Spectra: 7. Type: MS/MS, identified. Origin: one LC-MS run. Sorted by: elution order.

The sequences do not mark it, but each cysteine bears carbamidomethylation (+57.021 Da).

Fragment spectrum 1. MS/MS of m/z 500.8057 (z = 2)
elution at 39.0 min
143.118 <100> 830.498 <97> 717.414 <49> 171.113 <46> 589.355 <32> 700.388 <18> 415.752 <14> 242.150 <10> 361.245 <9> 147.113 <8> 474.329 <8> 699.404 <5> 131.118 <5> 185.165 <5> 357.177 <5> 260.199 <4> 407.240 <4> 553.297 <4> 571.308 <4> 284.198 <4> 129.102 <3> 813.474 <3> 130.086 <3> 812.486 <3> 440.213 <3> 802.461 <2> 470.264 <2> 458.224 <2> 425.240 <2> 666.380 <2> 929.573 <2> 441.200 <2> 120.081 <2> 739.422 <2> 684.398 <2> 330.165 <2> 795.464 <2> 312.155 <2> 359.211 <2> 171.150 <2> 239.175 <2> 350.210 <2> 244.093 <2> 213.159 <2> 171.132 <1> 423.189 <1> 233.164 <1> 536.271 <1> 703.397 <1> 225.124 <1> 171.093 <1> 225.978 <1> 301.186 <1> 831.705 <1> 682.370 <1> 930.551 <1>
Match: AVLQDLTLK (confident)
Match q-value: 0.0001
Fragment matches: y1-H2O+ 129.102, y1-NH3+ 130.086, a2+ 143.118, y1+ 147.113, b2+ 171.113, int. VL-CO 185.165, int. VL 213.159, int. LQ 242.150, int. QD 244.093, y2+ 260.199, b3+ 284.198, int. DLT-H2O 312.155, int. DLT 330.165, int. LQD 357.177, y6++ 359.211, y3+ 361.245, y7-NH3++ 407.240, y7++ 415.752, int. QDLT 458.224, int. LQDL 470.264, y4+ 474.329, y5+ 589.355, y6-H2O+ 699.404, y6-NH3+ 700.388, y6+ 717.414, y7-H2O+ 812.486, y7-NH3+ 813.474, y7+ 830.498, y8+ 929.573

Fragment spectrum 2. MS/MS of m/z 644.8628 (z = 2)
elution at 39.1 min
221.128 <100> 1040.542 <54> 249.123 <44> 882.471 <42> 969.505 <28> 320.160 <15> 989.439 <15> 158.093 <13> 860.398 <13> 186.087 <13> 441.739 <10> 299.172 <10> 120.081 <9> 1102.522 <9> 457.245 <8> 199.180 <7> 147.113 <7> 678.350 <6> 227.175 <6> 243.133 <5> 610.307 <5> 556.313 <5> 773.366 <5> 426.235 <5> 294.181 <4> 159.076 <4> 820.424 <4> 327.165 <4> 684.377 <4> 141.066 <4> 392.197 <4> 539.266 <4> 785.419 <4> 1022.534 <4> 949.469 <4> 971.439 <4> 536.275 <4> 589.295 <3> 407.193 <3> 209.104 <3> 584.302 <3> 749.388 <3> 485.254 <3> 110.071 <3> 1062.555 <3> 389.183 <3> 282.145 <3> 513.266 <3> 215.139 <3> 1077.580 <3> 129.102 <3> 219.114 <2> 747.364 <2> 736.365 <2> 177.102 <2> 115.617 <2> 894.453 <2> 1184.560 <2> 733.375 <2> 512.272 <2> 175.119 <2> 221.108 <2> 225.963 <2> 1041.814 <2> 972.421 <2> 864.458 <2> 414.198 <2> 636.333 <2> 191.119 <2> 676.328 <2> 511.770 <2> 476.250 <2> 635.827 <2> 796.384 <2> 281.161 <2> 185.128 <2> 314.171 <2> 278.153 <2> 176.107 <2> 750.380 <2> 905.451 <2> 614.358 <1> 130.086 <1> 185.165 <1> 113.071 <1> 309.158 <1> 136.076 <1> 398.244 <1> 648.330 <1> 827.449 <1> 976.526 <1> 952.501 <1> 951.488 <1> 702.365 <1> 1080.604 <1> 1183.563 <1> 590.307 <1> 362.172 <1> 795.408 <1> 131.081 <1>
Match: LIIEAAPSLM[Oxidation]SK (fairly confident)
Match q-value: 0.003
Fragment matches: y1-H2O+ 129.102, y1-NH3+ 130.086, y1+ 147.113, a2+ 199.180, b2+ 227.175, y4-H2O+ 476.250, y6+ 678.350, y7+ 749.388, y8+ 820.424, y9+ 949.469, y10+ 1062.555

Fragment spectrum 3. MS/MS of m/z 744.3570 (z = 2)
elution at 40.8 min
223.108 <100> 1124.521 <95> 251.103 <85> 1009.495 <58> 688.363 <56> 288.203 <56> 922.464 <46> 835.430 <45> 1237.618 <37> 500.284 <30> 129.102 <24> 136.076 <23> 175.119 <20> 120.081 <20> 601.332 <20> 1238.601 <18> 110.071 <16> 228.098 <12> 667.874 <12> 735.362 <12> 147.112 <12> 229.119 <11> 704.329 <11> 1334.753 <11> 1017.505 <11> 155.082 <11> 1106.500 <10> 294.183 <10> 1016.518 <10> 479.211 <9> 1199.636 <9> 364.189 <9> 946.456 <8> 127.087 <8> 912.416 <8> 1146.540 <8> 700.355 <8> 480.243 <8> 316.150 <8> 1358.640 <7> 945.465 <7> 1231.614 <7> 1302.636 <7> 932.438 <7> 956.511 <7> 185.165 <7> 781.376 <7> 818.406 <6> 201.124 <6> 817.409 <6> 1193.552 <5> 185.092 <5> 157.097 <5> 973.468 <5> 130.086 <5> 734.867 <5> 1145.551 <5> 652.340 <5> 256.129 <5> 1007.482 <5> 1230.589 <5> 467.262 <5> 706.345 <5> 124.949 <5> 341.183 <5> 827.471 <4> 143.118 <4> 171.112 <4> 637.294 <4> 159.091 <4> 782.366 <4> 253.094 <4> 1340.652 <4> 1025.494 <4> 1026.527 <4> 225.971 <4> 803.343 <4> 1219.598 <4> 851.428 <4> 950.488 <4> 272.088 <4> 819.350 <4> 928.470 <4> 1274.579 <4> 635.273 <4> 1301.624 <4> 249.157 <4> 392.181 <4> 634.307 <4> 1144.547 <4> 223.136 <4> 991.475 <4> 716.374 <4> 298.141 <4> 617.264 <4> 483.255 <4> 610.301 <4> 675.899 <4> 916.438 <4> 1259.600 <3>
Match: SYIDSSFSTPDIR (confident)
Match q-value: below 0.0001
Fragment matches: imm. F 120.081, imm. Y 136.076, y1+ 175.119, int. ID-CO 201.124, a2+ 223.108, int. ID 229.119, b2+ 251.103, y2+ 288.203, int. IDS-H2O 298.141, int. IDS 316.150, b3+ 364.189, int. YID 392.181, b4+ 479.211, y4-NH3+ 483.255, y4+ 500.284, y5+ 601.332, y11-H2O++ 610.301, b6-H2O+ 635.273, y6+ 688.363, y7-NH3+ 818.406, y7+ 835.430, y8+ 922.464, y9+ 1009.495, y10+ 1124.521, y11-H2O+ 1219.598

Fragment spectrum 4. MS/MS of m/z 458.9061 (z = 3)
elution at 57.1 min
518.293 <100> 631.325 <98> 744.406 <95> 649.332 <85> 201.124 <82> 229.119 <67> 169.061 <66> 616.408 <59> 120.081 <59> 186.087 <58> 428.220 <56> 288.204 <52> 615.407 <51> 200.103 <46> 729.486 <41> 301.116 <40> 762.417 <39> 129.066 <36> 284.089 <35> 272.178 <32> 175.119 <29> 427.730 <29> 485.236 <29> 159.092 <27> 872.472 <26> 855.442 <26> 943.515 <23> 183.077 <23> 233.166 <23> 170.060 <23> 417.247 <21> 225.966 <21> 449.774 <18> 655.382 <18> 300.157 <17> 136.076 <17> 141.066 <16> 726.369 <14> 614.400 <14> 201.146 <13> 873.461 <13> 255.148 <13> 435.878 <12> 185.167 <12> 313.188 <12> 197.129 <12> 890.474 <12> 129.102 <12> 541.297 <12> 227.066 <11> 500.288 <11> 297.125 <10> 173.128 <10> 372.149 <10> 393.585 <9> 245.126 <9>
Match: GQDLAQLMTEIR (confident)
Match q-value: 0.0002
Fragment matches: b2-NH3+ 169.061, y1+ 175.119, b2+ 186.087, int. AQ 200.103, int. DL-CO 201.124, int. DL 229.119, b3-NH3+ 284.089, y2+ 288.204, int. DLA 300.157, b3+ 301.116, int. LAQ 313.188, y3+ 417.247, b5+ 485.236, y4-H2O+ 500.288, y4+ 518.293, y5-H2O+ 631.325, y5+ 649.332, b7+ 726.369, y6-H2O+ 744.406, y6+ 762.417, y7-H2O+ 872.472, y7-NH3+ 873.461, y7+ 890.474, y8-H2O+ 943.515

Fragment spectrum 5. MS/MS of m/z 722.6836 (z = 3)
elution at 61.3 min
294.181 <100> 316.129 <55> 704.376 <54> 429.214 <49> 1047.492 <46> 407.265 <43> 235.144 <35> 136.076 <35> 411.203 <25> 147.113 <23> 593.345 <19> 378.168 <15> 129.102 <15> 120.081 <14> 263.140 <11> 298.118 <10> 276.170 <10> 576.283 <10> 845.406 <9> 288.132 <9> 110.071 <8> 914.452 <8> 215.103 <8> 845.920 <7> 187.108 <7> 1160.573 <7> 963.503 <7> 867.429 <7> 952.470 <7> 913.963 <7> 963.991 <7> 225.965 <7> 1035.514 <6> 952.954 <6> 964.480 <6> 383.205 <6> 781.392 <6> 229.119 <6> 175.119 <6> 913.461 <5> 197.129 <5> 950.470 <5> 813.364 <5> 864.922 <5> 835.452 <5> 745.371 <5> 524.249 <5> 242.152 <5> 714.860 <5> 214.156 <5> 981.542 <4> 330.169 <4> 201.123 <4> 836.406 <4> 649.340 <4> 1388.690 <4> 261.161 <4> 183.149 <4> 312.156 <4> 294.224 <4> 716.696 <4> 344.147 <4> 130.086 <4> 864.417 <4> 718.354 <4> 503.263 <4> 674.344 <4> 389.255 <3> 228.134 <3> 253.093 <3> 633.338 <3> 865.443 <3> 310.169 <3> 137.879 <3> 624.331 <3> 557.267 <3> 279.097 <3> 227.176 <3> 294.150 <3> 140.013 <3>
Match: VYDVEATDLLPHWTDTYK (confident)
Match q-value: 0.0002
Fragment matches: imm. H 110.071, y1-H2O+ 129.102, y1-NH3+ 130.086, imm. Y 136.076, y1+ 147.113, a2+ 235.144, b2+ 263.140, int. TDL-H2O 312.156, int. TDL 330.169, int. DVE 344.147, b3+ 378.168, y8++ 524.249, y12++ 745.371, y14-H2O++ 836.406, y14++ 845.406, y16++ 952.470, y8+ 1047.492, y9+ 1160.573, y11+ 1388.690

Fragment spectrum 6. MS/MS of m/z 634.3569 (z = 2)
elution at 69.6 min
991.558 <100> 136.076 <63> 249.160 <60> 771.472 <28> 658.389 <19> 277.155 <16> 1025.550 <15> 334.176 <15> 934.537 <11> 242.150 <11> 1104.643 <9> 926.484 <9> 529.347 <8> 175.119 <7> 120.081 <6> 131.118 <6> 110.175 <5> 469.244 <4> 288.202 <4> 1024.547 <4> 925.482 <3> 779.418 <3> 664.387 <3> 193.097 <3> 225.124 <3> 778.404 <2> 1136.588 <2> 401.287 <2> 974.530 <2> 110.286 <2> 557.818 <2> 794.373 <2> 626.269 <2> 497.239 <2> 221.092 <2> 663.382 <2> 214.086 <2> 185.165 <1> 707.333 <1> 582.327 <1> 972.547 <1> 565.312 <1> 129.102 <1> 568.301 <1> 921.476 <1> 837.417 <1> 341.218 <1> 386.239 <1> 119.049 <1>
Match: YLGYLEQLLR (confident)
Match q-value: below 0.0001
Fragment matches: imm. Y 136.076, y1+ 175.119, int. GY-CO 193.097, int. GY 221.092, int. QL 242.150, a2+ 249.160, b2+ 277.155, y2+ 288.202, b3+ 334.176, y6++ 386.239, y3+ 401.287, a4+ 469.244, b4+ 497.239, y4+ 529.347, y5+ 658.389, y6+ 771.472, y7+ 934.537, y8-NH3+ 974.530, y8+ 991.558, y9+ 1104.643

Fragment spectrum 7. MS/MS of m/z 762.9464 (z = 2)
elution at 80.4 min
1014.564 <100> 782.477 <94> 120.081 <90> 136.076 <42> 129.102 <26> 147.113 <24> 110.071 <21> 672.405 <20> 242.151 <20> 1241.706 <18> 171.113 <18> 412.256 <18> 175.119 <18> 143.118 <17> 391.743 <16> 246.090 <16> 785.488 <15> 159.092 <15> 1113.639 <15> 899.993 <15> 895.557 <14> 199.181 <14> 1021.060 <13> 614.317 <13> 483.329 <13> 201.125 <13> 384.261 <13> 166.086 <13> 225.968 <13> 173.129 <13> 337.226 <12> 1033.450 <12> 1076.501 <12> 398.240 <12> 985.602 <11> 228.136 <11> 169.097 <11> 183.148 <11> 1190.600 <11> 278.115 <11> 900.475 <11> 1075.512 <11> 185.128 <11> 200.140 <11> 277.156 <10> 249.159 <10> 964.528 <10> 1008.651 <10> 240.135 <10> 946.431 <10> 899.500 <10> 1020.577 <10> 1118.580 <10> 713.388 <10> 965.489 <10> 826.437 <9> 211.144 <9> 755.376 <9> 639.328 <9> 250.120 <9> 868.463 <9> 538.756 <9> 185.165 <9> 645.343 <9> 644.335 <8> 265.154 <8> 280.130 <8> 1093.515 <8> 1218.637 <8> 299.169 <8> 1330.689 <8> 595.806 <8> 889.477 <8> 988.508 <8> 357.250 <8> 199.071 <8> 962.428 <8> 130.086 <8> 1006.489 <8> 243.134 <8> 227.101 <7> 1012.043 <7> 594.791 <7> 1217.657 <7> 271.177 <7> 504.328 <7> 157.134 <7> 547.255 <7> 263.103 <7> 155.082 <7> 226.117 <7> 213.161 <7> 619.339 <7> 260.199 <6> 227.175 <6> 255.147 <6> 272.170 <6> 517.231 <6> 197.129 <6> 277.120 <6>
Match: GLLGAVPNAIDLMLK (confident)
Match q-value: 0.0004
Fragment matches: y1-H2O+ 129.102, y1-NH3+ 130.086, a2+ 143.118, y1+ 147.113, b2+ 171.113, y2+ 260.199, a5+ 384.261, b5+ 412.256, y4+ 504.328, y5+ 619.339, y8-H2O+ 899.500, y8-NH3+ 900.475, y9+ 1014.564, y10+ 1113.639, y12+ 1241.706

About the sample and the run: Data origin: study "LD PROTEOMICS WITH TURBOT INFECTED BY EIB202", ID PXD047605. The sample derives from Scophthalmus maximus. Experimental condition: material: liver lipid droplets; time: 48 hours post-injection; treatment: PBS injection (control). Enzyme: trypsin. Spectra were recorded on Q Exactive HF using HCD fragmentation.